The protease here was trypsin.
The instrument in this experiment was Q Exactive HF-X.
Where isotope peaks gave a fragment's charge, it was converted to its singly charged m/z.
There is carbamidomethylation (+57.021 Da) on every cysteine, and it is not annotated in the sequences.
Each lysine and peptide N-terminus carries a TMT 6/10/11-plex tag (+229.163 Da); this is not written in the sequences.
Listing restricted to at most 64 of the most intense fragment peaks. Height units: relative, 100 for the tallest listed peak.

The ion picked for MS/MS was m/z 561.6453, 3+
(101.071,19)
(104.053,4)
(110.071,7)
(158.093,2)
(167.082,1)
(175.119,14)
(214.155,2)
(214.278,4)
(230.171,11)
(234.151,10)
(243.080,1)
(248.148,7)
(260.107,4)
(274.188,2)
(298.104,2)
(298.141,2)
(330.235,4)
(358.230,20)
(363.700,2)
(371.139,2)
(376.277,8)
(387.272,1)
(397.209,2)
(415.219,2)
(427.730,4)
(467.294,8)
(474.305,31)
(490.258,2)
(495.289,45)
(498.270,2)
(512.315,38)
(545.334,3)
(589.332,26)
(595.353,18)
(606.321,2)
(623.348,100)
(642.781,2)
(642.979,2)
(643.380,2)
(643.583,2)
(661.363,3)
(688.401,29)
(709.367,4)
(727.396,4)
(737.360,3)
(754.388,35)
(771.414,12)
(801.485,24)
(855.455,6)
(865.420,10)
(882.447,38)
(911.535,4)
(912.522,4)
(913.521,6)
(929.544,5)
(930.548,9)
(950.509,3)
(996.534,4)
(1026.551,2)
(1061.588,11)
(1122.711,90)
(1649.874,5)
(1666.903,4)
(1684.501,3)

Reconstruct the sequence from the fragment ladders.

The precursor has m/z 561.6453 and charge 3+, which gives a neutral mass of 1681.914 Da.

Stepping through the y ions from the C-terminus, beginning from water plus a proton (19.018):
y1 175.119: +156.101 = R
y2 274.188: +99.069 = V
y3 387.272: +113.084 = L/I
y4 474.305: +87.033 = S
y5 589.332: +115.027 = D
y6 688.401: +99.069 = V
y7 801.485: +113.084 = L/I
y8 929.544: +128.059 = Q
From: last y ion; to: whole peptide (MH+); difference: 753.38 = a gap that this step does not resolve

From a start of one proton (1.007), the b ions read from the N-terminal end:
b1 358.230: +357.223 = Q with the terminal +229.16
b2 495.289: +137.059 = H
b3 623.348: +128.059 = Q
b4 754.388: +131.040 = M
b5 882.447: +128.059 = Q

The matched peptide reads QHQMQLVDSIVR and has a calculated mass of 1681.914 Da. Caveat: nothing in these steps tells L from I.

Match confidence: very high, 99%
Interpreted peaks:
175.119 → y1
274.188 → y2
387.272 → y3
474.305 → y4
589.332 → y5
688.401 → y6
801.485 → y7
929.544 → y8
358.230 → b1
495.289 → b2
248.148 → b2^2+
623.348 → b3
754.388 → b4
882.447 → b5
498.270 → b6^2+
158.093 → y1-NH3
911.535 → y8-H2O
912.522 → y8-NH3
606.321 → b3-NH3
737.360 → b4-NH3
865.420 → b5-NH3
330.235 → a1
467.294 → a2
595.353 → a3
260.107 → int QM
415.219 → int LVDS
101.071 → imm. Q
104.053 → imm. M
110.071 → imm. H
230.171 → intact tag